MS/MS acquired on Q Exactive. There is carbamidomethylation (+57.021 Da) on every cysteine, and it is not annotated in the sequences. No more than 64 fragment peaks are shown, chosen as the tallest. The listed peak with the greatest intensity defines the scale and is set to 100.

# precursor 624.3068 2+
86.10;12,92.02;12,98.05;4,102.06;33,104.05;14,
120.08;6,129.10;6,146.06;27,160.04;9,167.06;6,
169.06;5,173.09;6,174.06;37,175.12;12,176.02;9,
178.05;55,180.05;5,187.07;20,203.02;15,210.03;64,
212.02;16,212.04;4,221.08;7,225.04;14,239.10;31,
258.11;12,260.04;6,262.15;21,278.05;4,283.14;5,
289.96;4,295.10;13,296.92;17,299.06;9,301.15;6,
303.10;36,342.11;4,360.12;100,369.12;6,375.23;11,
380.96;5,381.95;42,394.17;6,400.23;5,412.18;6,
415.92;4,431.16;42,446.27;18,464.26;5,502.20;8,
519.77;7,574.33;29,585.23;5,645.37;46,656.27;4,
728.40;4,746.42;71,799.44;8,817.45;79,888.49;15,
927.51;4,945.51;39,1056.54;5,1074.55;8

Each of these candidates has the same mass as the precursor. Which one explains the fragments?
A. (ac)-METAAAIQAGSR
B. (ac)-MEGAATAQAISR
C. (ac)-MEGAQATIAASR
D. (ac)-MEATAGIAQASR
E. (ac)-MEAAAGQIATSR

Answer: B
Matching the b and y ions to the spectrum gives 6 for A, 16 for B, 10 for C, 7 for D and 6 for E.

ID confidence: almost certain, 99%
Ion assignments:
immonium L/I: 86.10
immonium E: 102.06
immonium M: 104.05
a1: 146.06
internal EG-H2O: 169.06
internal AT: 173.09
b1: 174.06
y1: 175.12
internal EG: 187.07
internal EGA: 258.11
y2: 262.15
internal TAQ-H2O: 283.14
internal TAQ: 301.15
b2: 303.10
b3-H2O: 342.11
b3: 360.12
y3: 375.23
y8-H2O++: 400.23
b4: 431.16
y4: 446.27
y10-H2O++: 464.26
b5: 502.20
y5: 574.33
b6-H2O: 585.23
y6: 645.37
b7-H2O: 656.27
y7-H2O: 728.40
y7: 746.42
y8-H2O: 799.44
y8: 817.45
y9: 888.49
y10-H2O: 927.51
y10: 945.51
y11-H2O: 1056.54
y11: 1074.55